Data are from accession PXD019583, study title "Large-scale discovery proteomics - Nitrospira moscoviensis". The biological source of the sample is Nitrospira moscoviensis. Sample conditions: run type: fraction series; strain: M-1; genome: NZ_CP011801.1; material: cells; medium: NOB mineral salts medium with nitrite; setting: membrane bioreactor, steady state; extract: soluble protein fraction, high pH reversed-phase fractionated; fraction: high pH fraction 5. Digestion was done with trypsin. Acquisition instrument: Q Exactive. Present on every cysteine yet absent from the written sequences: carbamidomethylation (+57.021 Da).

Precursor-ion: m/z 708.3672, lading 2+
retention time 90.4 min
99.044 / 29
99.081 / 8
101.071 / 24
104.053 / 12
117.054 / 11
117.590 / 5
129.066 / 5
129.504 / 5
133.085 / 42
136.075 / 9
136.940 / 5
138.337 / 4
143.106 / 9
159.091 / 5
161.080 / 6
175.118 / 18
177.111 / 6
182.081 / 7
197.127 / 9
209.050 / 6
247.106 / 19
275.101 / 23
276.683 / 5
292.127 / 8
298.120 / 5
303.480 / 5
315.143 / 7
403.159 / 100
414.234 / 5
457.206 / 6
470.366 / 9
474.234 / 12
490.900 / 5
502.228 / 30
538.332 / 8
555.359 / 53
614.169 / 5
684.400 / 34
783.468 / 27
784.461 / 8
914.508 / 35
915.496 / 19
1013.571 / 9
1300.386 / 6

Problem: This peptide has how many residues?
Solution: 12 residues in total.

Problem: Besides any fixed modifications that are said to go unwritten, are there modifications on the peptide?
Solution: Yes. Reportable: cyclisation to pyroglutamate on the N-terminus.

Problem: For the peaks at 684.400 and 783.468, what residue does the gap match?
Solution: Here the gap is 99.068, a match for valine (V) with its residue mass of 99.068.

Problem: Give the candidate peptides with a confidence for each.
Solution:
  (-17.03)-QYQVMVEPGLLR - firm

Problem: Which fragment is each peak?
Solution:
403.159	b3
555.359	y5
914.508	y8
684.400	y6
502.228	b4
783.468	y7
101.071	Q immonium
275.101	b2
247.106	a2
175.118	y1
104.053	M immonium
474.234	a4
136.075	Y immonium
1013.571	y9
292.127	internal-YQ
538.332	y5-NH3
457.206	internal-MVEP

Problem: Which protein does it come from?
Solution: Cation efflux system protein CzcA (czcA, A0A0K2GDU9), residues 193 to 204.

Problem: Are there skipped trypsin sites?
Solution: Zero missed sites.